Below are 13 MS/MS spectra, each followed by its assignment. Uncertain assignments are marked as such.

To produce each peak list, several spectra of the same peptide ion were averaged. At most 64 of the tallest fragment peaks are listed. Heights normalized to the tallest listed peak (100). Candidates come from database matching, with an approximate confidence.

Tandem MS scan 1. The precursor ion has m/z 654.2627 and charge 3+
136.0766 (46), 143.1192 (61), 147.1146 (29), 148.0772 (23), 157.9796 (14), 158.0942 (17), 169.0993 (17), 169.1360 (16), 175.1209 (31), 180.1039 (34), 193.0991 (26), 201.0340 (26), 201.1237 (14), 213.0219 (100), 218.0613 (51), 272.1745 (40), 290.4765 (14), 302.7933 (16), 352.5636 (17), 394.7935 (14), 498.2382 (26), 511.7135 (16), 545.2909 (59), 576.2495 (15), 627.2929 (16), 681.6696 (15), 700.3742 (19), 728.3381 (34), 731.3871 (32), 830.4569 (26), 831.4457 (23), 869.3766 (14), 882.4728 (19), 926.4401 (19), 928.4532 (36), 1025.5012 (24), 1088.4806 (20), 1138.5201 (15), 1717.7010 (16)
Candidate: GC[Carbamidomethyl]FGGC[Carbamidomethyl]SFC[Carbamidomethyl]SITEHEGR (90%)
Elemental formula: C79H117N25O28S3; Intensity explained: 22%; Backbone bonds with an ion: 7 of 16; Protein's organism: Escherichia coli
Peak assignments: y1 at 175.1209, y4 at 498.2382, y5 at 627.2929, y6 at 728.3381, y8 at 928.4532, y9 at 1088.4806, b2 at 218.0613, y1-NH3 at 158.0942

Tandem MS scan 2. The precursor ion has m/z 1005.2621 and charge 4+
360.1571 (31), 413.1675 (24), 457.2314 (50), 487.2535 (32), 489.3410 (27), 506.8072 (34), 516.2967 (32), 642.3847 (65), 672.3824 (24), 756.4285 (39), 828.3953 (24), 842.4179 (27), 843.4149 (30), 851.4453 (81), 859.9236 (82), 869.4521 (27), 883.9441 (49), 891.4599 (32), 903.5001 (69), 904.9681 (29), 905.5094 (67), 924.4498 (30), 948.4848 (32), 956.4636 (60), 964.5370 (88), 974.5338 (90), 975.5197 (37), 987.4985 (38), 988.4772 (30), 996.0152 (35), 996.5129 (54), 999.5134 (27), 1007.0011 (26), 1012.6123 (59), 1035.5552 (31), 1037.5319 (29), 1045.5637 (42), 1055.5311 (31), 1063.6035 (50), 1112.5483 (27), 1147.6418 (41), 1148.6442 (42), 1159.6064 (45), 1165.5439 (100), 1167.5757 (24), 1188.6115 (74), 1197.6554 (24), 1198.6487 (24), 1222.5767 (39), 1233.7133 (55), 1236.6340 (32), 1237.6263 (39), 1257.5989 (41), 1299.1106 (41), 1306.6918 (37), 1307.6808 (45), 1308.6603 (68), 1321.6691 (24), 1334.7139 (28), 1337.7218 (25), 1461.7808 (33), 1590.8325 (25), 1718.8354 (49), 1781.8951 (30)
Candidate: GGTDLHALQQALDVEHLADDDDIATVAGLVISANGHIPR (60%)
Peak assignments: y8 at 851.4453, y9 at 964.5370, y10 at 1063.6035, y12 at 1233.7133, b16(2+) at 843.4149, b22(2+) at 1165.5439, b24(2+) at 1257.5989, b12-NH3 at 1188.6115, b17-NH3 at 1781.8951, b17-NH3(2+) at 891.4599, b25-H2O(2+) at 1299.1106, internal-LDVE at 457.2314

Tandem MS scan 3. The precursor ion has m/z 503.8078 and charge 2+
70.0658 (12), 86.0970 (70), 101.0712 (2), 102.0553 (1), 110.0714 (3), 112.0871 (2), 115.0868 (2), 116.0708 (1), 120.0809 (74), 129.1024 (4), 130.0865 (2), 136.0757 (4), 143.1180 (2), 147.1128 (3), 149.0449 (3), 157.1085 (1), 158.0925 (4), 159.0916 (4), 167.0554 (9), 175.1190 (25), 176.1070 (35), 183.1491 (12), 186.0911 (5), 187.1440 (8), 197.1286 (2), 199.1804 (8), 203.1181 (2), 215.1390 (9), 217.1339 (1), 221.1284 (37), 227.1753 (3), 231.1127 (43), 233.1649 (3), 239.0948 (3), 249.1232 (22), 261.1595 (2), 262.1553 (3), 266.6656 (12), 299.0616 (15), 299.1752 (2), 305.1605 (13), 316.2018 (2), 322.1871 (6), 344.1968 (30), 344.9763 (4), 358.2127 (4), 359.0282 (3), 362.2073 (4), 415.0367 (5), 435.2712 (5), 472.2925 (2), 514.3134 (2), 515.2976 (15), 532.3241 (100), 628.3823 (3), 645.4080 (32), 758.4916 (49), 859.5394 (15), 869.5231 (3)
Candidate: FTLLPIFR (99%)
Elemental formula: C51H79N11O10; Intensity explained: 82%; Backbone bonds with an ion: 7 of 7; Protein's organism: Escherichia coli
Peak assignments: y1 at 175.1190, y2 at 322.1871, y3 at 435.2712, y4 at 532.3241, y4(2+) at 266.6656, y5 at 645.4080, y6 at 758.4916, y7 at 859.5394, b2 at 249.1232, b3 at 362.2073, y1-H2O at 157.1085, y1-NH3 at 158.0925, y2-NH3 at 305.1605, y4-H2O at 514.3134, y4-NH3 at 515.2976, y5-NH3 at 628.3823, b2-H2O at 231.1127, b3-H2O at 344.1968, a2 at 221.1284, internal-TL-CO at 187.1440, internal-TL-H2O at 197.1286, internal-LL-CO at 199.1804, internal-TL at 215.1390, internal-LL at 227.1753, internal-IF-CO at 233.1649, internal-IF at 261.1595, internal-PIF at 358.2127, imm(P) at 70.0658, imm(L/I) at 86.0970, imm(R-NH3) at 112.0871, imm(F) at 120.0809

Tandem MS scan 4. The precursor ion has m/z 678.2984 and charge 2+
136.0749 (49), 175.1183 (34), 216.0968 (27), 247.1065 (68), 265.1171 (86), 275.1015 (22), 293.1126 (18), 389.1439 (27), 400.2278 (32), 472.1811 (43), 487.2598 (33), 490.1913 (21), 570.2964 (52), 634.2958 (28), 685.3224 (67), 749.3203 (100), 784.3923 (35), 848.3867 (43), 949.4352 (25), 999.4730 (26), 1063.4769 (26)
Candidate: EYNTVDM[Oxidation]SPQR (99%)
Elemental formula: C55H86N16O22S; Intensity explained: 87%; Backbone bonds with an ion: 8 of 10; Protein's organism: Escherichia coli
Peak assignments: y1 at 175.1183, y3 at 400.2278, y4 at 487.2598, y5 at 634.2958, y6 at 749.3203, y7 at 848.3867, y8 at 949.4352, y9 at 1063.4769, b2 at 293.1126, y5-CH4SO at 570.2964, y6-CH4SO at 685.3224, y7-CH4SO at 784.3923, y9-CH4SO at 999.4730, b2-H2O at 275.1015, b3-H2O at 389.1439, b4-H2O at 490.1913, a2 at 265.1171, internal-NT at 216.0968, imm(Y) at 136.0749

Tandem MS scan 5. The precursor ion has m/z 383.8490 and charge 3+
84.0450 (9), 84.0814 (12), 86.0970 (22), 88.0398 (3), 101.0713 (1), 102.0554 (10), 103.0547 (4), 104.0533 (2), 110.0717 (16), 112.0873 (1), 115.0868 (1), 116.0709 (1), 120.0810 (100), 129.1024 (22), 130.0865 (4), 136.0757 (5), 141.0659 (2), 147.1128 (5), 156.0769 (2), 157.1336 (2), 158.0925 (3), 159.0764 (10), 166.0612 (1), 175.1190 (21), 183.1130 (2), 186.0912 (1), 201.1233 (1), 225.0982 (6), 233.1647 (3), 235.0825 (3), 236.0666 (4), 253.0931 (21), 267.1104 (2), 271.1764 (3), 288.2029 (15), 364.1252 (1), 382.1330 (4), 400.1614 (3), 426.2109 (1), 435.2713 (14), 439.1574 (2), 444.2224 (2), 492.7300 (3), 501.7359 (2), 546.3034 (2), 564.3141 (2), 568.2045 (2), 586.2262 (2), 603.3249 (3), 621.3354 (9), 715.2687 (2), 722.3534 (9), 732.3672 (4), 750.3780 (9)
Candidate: FDHEGEFIR (99%)
Elemental formula: C52H72N14O16; Intensity explained: 74%; Backbone bonds with an ion: 8 of 8; Protein's organism: Escherichia coli
Peak assignments: y1 at 175.1190, y2 at 288.2029, y3 at 435.2713, y4 at 564.3141, y5 at 621.3354, y6 at 750.3780, y7(2+) at 444.2224, y8(2+) at 501.7359, b3 at 400.1614, b5 at 586.2262, b6 at 715.2687, y1-NH3 at 158.0925, y2-NH3 at 271.1764, y4-H2O at 546.3034, y5-H2O at 603.3249, y6-H2O at 732.3672, y8-H2O(2+) at 492.7300, internal-DH-CO at 225.0982, internal-DH at 253.0931, internal-HE at 267.1104, internal-DHE-H2O at 364.1252, internal-DHE at 382.1330, internal-DHEG at 439.1574, imm(E-H2O) at 84.0450, imm(L/I) at 86.0970, imm(D) at 88.0398, imm(E) at 102.0554, imm(H) at 110.0717, imm(R-NH3) at 112.0873, imm(F) at 120.0810

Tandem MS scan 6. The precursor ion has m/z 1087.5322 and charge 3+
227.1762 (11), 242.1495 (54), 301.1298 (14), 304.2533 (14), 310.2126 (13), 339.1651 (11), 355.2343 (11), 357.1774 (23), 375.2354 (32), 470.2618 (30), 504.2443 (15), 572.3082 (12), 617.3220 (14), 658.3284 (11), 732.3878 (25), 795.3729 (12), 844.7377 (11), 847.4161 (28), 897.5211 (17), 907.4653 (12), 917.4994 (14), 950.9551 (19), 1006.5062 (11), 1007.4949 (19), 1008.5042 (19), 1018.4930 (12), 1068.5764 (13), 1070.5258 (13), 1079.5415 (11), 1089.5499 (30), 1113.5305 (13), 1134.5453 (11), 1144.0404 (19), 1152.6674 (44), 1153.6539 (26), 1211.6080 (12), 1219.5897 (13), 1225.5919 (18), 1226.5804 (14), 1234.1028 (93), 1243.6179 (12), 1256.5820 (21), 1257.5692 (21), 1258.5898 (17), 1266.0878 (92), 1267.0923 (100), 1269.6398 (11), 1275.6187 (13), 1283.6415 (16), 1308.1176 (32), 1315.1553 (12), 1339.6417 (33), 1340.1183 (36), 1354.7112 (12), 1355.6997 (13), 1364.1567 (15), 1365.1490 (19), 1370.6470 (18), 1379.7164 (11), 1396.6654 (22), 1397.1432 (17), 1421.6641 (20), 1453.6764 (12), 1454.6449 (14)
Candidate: GALLDLFPM[Oxidation]GSELPYRLDFFDDEIDSLR (90%)
Elemental formula: C148H222N34O47S; Intensity explained: 38%; Backbone bonds with an ion: 12 of 27; Protein's organism: Escherichia coli
Peak assignments: y3 at 375.2354, y6 at 732.3878, y7 at 847.4161, y10 at 1256.5820, y15(2+) at 950.9551, y16(2+) at 1007.4949, y19(2+) at 1144.0404, y21(2+) at 1266.0878, y22(2+) at 1339.6417, y24(2+) at 1453.6764, b3 at 242.1495, b4 at 355.2343, b5 at 470.2618, y21-CH4SO(2+) at 1234.1028, y21-NH3(2+) at 1257.5692, y24-CH4SO(2+) at 1421.6641

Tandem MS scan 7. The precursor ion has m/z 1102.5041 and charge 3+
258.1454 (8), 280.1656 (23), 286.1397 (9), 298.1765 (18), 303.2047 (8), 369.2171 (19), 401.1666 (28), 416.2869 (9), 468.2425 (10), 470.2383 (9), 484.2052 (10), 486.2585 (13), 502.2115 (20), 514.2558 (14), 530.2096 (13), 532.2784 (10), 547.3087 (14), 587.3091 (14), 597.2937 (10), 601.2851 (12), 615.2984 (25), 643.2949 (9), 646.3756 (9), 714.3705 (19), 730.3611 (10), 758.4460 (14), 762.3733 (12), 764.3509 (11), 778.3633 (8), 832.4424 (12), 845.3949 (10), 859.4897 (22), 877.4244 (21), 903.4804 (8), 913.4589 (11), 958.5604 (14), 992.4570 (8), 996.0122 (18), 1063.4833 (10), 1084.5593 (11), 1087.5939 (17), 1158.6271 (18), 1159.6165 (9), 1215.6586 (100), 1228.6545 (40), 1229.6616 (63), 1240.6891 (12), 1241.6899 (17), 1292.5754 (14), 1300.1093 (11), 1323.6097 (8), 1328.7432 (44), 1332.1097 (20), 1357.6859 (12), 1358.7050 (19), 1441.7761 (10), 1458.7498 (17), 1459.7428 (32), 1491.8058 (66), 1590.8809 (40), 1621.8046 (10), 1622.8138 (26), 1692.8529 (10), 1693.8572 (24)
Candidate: GDIDLEPFVTHTMSLDEINDAFDLM[Oxidation]HEGK (90%)
Elemental formula: C143H217N35O51S2; Intensity explained: 19%; Backbone bonds with an ion: 10 of 28; Protein's organism: Escherichia coli
Peak assignments: y4 at 470.2383, y6 at 730.3611, y7 at 845.3949, y8 at 992.4570, y9 at 1063.4833, y11 at 1292.5754, y23(2+) at 1332.1097, b3 at 286.1397, b4 at 401.1666, b5 at 514.2558, b6 at 643.2949, y23-CH4SO(2+) at 1300.1093, y23-NH3(2+) at 1323.6097, b16-H2O(2+) at 877.4244, a3 at 258.1454, a5 at 486.2585, a6 at 615.2984

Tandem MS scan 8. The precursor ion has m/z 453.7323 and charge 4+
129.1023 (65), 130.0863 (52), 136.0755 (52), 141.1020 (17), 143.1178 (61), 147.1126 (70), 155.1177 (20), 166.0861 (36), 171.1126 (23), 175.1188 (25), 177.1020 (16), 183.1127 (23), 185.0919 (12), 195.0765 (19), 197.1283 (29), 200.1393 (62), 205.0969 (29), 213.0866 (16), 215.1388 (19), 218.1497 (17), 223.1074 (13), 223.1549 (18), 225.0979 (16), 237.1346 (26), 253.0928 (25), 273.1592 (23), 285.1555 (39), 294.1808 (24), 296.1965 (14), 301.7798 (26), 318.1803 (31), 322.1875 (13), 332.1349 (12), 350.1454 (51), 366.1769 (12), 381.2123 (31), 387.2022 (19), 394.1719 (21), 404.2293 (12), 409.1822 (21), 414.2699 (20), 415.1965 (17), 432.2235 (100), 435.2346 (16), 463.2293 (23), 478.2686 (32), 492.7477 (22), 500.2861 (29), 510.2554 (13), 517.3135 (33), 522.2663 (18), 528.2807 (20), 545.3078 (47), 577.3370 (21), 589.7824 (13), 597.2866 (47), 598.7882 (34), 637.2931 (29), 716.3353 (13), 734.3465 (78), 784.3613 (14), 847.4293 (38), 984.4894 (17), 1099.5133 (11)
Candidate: FGINIAPDHLHSESFK (99%)
Elemental formula: C83H122N22O24; Intensity explained: 52%; Backbone bonds with an ion: 14 of 15; Protein's organism: Escherichia coli
Peak assignments: y1 at 147.1126, y2 at 294.1808, y3 at 381.2123, y4 at 510.2554, y5 at 597.2866, y6 at 734.3465, y7 at 847.4293, y8 at 984.4894, y8(2+) at 492.7477, y9 at 1099.5133, y10(2+) at 598.7882, b2 at 205.0969, b3 at 318.1803, b4 at 432.2235, b5 at 545.3078, y1-H2O at 129.1023, y1-NH3 at 130.0863, y10-H2O(2+) at 589.7824, b4-NH3 at 415.1965, b5-NH3 at 528.2807, a2 at 177.1020, a4 at 404.2293, a5 at 517.3135, internal-GIN at 285.1555, internal-PDH at 350.1454, internal-DHL at 366.1769, internal-PDHL at 463.2293

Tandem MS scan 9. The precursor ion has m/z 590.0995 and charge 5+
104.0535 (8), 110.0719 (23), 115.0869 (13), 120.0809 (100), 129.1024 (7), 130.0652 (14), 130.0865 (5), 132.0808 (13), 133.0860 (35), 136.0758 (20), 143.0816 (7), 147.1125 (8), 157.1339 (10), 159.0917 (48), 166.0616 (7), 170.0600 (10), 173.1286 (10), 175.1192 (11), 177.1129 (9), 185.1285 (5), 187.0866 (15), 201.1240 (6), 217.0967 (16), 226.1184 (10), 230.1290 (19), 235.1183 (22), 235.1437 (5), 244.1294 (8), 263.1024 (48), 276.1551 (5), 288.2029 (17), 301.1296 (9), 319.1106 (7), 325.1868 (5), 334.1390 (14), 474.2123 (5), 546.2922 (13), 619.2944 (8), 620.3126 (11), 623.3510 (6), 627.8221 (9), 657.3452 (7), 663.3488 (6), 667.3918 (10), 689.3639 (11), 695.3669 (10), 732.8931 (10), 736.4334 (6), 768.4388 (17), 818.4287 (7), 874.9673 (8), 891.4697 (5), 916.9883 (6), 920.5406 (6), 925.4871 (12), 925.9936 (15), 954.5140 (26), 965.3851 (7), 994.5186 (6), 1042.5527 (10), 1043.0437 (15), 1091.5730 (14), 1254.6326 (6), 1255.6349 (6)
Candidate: FDAWAATVPHTIGN[Deamidated]PLYHWTHLELR (99%)
Elemental formula: C139H196N36O36; Intensity explained: 63%; Backbone bonds with an ion: 13 of 24; Protein's organism: Escherichia coli
Peak assignments: y1 at 175.1192, y2 at 288.2029, y5 at 667.3918, y6 at 768.4388, y7 at 954.5140, y8 at 1091.5730, y8(2+) at 546.2922, y9 at 1254.6326, y9(2+) at 627.8221, y11(2+) at 732.8931, y15(2+) at 925.9936, y16(2+) at 994.5186, y16(3+) at 663.3488, y17(2+) at 1043.0437, b2 at 263.1024, b3 at 334.1390, y5-H2O(2+) at 325.1868, y15-H2O(2+) at 916.9883, internal-AA-CO at 115.0869, internal-AA at 143.0816, internal-TV-CO at 173.1286, internal-TV at 201.1240, internal-AAT-H2O at 226.1184, internal-PH at 235.1183, internal-AAT at 244.1294, internal-YH at 301.1296, imm(H) at 110.0719, imm(F) at 120.0809, imm(Y) at 136.0758, imm(W) at 159.0917, y9 isotope at 1255.6349

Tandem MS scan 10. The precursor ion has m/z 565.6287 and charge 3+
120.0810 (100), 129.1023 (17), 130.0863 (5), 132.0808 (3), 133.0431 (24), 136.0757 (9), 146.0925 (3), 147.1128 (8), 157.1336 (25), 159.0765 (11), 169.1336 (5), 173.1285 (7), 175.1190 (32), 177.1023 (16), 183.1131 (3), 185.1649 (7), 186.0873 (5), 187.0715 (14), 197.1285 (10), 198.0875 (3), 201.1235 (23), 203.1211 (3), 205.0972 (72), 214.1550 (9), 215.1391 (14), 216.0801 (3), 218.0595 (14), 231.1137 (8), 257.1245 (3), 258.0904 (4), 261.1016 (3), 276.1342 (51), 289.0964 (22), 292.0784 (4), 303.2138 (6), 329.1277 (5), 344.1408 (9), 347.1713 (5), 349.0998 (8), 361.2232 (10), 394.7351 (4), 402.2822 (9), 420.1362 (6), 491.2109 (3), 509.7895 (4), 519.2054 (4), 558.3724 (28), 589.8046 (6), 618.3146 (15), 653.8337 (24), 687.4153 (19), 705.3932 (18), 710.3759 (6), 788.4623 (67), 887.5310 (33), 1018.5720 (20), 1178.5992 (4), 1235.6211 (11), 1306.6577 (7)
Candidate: FGAIAGC[Carbamidomethyl]MVTEGVVKR (99%)
Elemental formula: C73H123N21O21S2; Intensity explained: 78%; Backbone bonds with an ion: 13 of 15; Protein's organism: Escherichia coli
Peak assignments: y1 at 175.1190, y2 at 303.2138, y3 at 402.2822, y5 at 558.3724, y6 at 687.4153, y7 at 788.4623, y7(2+) at 394.7351, y8 at 887.5310, y9 at 1018.5720, y9(2+) at 509.7895, y10 at 1178.5992, y10(2+) at 589.8046, y11 at 1235.6211, y11(2+) at 618.3146, y12 at 1306.6577, y12(2+) at 653.8337, y13(2+) at 710.3759, b2 at 205.0972, b3 at 276.1342, a2 at 177.1023, internal-EG-CO at 159.0765, internal-VT-CO at 173.1285, internal-VT-H2O at 183.1131, internal-EG at 187.0715, internal-VT at 201.1235, internal-MV-CO at 203.1211, internal-GC[Carbamidomethyl] at 218.0595, internal-MV at 231.1137, internal-AGC[Carbamidomethyl] at 289.0964, internal-C[Carbamidomethyl]M at 292.0784, internal-GC[Carbamidomethyl]M at 349.0998, internal-AGC[Carbamidomethyl]M at 420.1362, imm(F) at 120.0810, imm(C(cam)) at 133.0431

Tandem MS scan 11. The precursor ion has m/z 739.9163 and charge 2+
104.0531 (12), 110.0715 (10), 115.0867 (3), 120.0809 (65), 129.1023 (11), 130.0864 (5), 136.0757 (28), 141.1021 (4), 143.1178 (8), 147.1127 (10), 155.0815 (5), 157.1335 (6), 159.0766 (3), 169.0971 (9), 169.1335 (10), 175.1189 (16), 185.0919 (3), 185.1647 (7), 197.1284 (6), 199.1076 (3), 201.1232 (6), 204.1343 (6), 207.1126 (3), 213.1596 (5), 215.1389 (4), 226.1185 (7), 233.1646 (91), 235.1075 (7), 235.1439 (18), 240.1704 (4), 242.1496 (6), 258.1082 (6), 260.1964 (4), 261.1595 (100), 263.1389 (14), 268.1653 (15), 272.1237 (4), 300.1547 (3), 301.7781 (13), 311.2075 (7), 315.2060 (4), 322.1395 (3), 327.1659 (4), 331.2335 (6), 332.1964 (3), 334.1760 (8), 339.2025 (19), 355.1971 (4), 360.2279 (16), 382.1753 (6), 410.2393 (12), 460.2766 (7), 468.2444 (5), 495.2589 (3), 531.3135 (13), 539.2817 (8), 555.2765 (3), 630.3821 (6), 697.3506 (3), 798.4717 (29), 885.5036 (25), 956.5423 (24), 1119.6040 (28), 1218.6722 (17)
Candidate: FLVYASPAVAEALK (99%)
Elemental formula: C71H111N15O19; Intensity explained: 80%; Backbone bonds with an ion: 11 of 13; Protein's organism: Escherichia coli
Peak assignments: y1 at 147.1127, y2 at 260.1964, y3 at 331.2335, y4 at 460.2766, y5 at 531.3135, y6 at 630.3821, y8 at 798.4717, y9 at 885.5036, y10 at 956.5423, y11 at 1119.6040, y12 at 1218.6722, b2 at 261.1595, b3 at 360.2279, y1-H2O at 129.1023, y1-NH3 at 130.0864, a2 at 233.1646, internal-PA-CO at 141.1021, internal-AS at 159.0766, internal-PA at 169.0971, internal-SP at 185.0919, internal-LV-CO at 185.1647, internal-YA-CO at 207.1126, internal-LV at 213.1596, internal-YA at 235.1075, internal-VY-CO at 235.1439, internal-AVA at 242.1496, internal-VY at 263.1389, internal-PAV at 268.1653, internal-AEA at 272.1237, internal-VAE at 300.1547, internal-YAS at 322.1395, internal-ASPA at 327.1659, internal-VYA at 334.1760, internal-PAVA at 339.2025, internal-SPAV at 355.1971, internal-PAVAE at 468.2444, internal-PAVAEA at 539.2817, imm(F) at 120.0809, imm(Y) at 136.0757

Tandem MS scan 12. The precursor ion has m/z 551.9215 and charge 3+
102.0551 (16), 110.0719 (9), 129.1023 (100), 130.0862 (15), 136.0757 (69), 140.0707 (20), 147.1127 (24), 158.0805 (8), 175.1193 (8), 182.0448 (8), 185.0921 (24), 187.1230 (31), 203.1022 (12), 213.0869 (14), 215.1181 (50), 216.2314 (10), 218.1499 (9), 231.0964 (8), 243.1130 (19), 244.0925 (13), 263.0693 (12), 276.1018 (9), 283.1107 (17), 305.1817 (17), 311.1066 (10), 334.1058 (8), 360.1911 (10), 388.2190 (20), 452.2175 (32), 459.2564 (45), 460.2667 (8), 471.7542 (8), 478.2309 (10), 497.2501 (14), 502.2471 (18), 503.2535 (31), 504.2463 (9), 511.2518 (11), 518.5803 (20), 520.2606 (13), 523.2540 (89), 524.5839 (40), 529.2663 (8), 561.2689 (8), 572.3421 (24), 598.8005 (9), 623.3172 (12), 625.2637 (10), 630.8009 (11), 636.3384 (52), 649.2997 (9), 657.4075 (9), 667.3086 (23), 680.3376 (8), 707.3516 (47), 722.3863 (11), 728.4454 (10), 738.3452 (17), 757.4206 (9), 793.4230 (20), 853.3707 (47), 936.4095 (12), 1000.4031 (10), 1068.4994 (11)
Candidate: ETYKYADM[Oxidation]LAM[Oxidation]SAK (99%)
Elemental formula: C71H112N16O25S2; Intensity explained: 55%; Backbone bonds with an ion: 8 of 13; Protein's organism: Escherichia coli
Peak assignments: y1 at 147.1127, y2 at 218.1499, y3 at 305.1817, y4 at 452.2175, y5 at 523.2540, y6 at 636.3384, y11(2+) at 630.8009, b2 at 231.0964, y1-H2O at 129.1023, y1-NH3 at 130.0862, y4-CH4SO at 388.2190, y5-CH4SO at 459.2564, y6-CH4SO at 572.3421, y10-CH4SO at 1068.4994, y11-CH4SO(2+) at 598.8005, b2-H2O at 213.0869, b4-H2O at 504.2463, b5-H2O at 667.3086, b6-H2O at 738.3452, b7-H2O at 853.3707, b8-H2O at 1000.4031, a1 at 102.0551, a2 at 203.1022, internal-ADM[Oxidation] at 334.1058, internal-KYAD at 478.2309, imm(Y) at 136.0757, y5-CH4SO isotope at 460.2667

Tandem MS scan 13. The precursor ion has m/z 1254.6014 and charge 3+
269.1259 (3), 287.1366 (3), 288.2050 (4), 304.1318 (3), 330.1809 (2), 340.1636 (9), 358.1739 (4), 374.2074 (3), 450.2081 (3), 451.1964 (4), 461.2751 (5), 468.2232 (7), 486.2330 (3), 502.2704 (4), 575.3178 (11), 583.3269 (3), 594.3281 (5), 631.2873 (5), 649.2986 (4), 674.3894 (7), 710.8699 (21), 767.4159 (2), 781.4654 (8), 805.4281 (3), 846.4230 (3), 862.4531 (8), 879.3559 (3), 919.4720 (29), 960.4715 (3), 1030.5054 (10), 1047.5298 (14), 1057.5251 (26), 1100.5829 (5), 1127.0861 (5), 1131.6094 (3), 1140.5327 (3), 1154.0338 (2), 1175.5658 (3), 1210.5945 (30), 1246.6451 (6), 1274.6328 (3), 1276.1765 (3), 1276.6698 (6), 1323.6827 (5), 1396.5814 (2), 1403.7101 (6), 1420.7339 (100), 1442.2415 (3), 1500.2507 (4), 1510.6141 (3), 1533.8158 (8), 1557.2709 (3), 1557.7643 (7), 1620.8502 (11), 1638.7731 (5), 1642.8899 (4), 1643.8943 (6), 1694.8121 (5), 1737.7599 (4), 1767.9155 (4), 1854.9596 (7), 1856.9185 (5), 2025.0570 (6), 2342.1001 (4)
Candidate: GAAGTQYDDSNMGQNKVGLSFSLPIYQGGMVNSQVK (99%)
Elemental formula: C161H253N45O55S2; Intensity explained: 75%; Backbone bonds with an ion: 20 of 35; Protein's organism: Escherichia coli
Peak assignments: y4 at 461.2751, y5 at 575.3178, y6 at 674.3894, y7 at 805.4281, y8 at 862.4531, y9 at 919.4720, y10 at 1047.5298, y11 at 1210.5945, y12 at 1323.6827, y13 at 1420.7339, y13(2+) at 710.8699, y14 at 1533.8158, y14(2+) at 767.4159, y15 at 1620.8502, y16 at 1767.9155, y17 at 1854.9596, y19 at 2025.0570, y24(2+) at 1276.1765, y27(2+) at 1442.2415, y29(2+) at 1557.2709, b5 at 358.1739, b6 at 486.2330, b7 at 649.2986, b9 at 879.3559, b17 at 1737.7599, b23 at 2342.1001, y10-NH3 at 1030.5054, y13-NH3 at 1403.7101, b5-H2O at 340.1636, b6-H2O at 468.2232, b7-H2O at 631.2873, a5 at 330.1809, internal-GTQ-H2O at 269.1259, internal-GTQ at 287.1366, internal-PIY at 374.2074, internal-GTQY at 450.2081, internal-PIYQ at 502.2704, y24(2+) isotope at 1276.6698, y29(2+) isotope at 1557.7643

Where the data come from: Sample: Escherichia coli. Fragmentation technique: HCD.